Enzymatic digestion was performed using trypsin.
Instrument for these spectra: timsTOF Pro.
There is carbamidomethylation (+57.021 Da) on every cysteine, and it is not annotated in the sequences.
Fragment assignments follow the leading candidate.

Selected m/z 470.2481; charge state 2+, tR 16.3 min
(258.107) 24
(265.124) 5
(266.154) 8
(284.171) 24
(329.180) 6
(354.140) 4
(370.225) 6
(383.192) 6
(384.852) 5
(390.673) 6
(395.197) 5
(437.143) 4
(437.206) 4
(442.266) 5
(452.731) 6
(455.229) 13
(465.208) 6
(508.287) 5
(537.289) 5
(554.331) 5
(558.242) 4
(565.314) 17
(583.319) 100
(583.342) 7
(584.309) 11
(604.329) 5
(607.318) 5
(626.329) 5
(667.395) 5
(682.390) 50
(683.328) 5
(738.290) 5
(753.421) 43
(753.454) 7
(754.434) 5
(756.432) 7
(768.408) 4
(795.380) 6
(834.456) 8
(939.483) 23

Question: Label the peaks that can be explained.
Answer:
mz,ion
284.171,y2 +HK
583.319,y5 +LAD
682.390,y6 +V
753.421,y7 +A
258.107,b3 +DAA
565.314,y5-H2O
939.483,prec

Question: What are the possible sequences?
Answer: DAAVLADHK
Assignment confidence: very strong